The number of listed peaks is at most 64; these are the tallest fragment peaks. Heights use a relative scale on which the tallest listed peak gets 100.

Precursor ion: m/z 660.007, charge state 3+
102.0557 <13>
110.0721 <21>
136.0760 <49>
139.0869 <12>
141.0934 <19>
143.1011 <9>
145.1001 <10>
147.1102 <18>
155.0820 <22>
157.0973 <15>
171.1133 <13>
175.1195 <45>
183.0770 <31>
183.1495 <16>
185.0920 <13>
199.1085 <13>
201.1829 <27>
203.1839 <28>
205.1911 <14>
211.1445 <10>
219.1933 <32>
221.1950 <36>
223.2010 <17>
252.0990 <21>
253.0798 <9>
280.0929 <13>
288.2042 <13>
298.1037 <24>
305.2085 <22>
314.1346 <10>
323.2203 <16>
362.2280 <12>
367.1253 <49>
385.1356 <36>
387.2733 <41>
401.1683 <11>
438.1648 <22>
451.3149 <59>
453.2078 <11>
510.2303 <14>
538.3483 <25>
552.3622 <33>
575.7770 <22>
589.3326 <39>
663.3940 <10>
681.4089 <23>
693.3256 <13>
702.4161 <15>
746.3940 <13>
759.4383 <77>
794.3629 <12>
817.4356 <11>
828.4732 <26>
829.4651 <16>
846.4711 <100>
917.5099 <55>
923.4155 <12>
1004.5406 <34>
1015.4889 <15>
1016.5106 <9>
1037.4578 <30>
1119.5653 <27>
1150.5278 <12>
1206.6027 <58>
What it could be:
1. [iTRAQ8plex]-GGC[Carbamidomethyl]GGTENLFETK[iTRAQ8plex] - 0.99
Formula: C70[13C]14H136N22[15N]2O28S
Theoretical neutral mass: 1977.0087 Da
Bonds covered: 8 of 12
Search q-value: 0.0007
Neutral mass: 1976.999 Da
Order taken from the database: G2-G5, T6-E7
Fragment matches: y(1) at 451.3149 | y(2) at 552.3622 | b(8) at 1037.4578 | y(4) at 828.4732 | y(3) at 681.4089 | cleaved tag at 305.2085 | imm E at 102.0557 | b(5) at 693.3256 | b(7) at 923.4155 | b(1) at 362.2280 | y(3)-H2O at 663.3940

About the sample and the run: Origin (species): Penaeus vannamei. Proteins were cut into peptides with trypsin. Instrument = Q Exactive HF.